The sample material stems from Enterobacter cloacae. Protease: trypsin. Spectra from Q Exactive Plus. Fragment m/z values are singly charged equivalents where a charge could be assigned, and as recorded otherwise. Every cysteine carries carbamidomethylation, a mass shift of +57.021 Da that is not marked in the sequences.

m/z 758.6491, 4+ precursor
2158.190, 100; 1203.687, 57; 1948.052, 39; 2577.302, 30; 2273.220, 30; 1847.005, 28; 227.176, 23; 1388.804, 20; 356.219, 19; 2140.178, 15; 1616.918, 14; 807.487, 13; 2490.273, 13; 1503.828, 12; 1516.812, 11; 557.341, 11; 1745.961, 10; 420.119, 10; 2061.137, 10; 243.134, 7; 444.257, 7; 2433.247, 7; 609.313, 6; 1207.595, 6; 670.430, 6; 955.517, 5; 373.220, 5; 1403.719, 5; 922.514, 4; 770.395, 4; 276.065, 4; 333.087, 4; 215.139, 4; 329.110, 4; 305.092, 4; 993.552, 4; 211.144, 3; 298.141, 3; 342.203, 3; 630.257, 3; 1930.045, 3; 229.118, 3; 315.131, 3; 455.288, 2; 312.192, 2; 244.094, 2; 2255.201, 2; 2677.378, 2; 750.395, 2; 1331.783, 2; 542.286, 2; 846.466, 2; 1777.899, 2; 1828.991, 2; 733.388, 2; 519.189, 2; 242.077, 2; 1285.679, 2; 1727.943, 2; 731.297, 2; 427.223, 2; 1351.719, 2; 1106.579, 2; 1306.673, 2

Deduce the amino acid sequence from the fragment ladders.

Taking the precursor at m/z 758.6491 with its charge of 4+, we get a neutral mass of 3030.567 Da.

y series from the C-terminal end, starting value H2O + H+ (19.018):
y? 373.220: +354.202 = a stretch that the mass alone does not identify
y? 444.257: +71.037 = A
y? 557.341: +113.084 = L/I
y? 670.430: +113.089 = L/I
y? 807.487: +137.057 = H
y? 922.514: +115.027 = D
y? 993.552: +71.038 = A
y? 1203.687: +210.135 = possibly L/I + P
y? 1331.783: +128.096 = K
y? 1388.804: +57.021 = G
y? 1503.828: +115.024 = D
y? 1616.918: +113.090 = L/I
y? 1745.961: +129.043 = E
y? 1847.005: +101.044 = T
y? 1948.052: +101.047 = T
y? 2061.137: +113.085 = L/I
y? 2158.190: +97.053 = P
y? 2273.220: +115.030 = D
y? 2433.247: +160.027 = C(+57.02)
y? 2490.273: +57.026 = G
y? 2577.302: +87.029 = S
From the final y ion to the full peptide (MH+): 454.27 = a stretch that the mass alone does not identify

b fragments, read from the N-terminus, starting with one proton (1.007):
b2 227.176: +226.169 = possibly L/I + L/I
b3 356.219: +129.043 = E
b4 455.288: +99.069 = V

These steps get as far as [226.169 Da]EVSGCDPLTTELDGK[210.135 Da]ADHLLA[354.202 Da], leaving the gaps open. Read L as L or I.

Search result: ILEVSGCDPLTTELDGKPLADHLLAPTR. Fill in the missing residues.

IL weighs 226.168, for the gap of 226.169.
PL weighs 210.137, for the gap of 210.135.
PTR weighs 354.202, for the gap of 354.202.
Whole peptide: calculated 3030.570 Da, measured 3030.567.

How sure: 99%
Peak assignments:
y3 +PTR	373.22
y4 +A	444.26
y5 +L	557.34
y6 +L	670.43
y7 +H	807.49
y8 +D	922.51
y9 +A	993.55
y11 +PL	1203.69
y12 +K	1331.78
y13 +G	1388.80
y14 +D	1503.83
y15 +L	1616.92
y16 +E	1745.96
y17 +T	1847.01
y18 +T	1948.05
y19 +L	2061.14
y20 +P	2158.19
y21 +D	2273.22
y22 +C	2433.25
y23 +G	2490.27
y24 +S	2577.30
b2 +IL	227.18
b3 +E	356.22
b4 +V	455.29
y16-H2O	1727.94
y17-H2O	1828.99
y18-H2O	1930.05
y20-H2O	2140.18
y21-H2O	2255.20
PL internal	211.14
LT internal	215.14
EV internal	229.12
LE internal	243.13
CD internal	276.07
SGC internal	305.09
PLT internal	312.19
GCD internal	333.09
LEV internal	342.20
SGCD internal	420.12
DPLT internal	427.22
PLTTE internal	542.29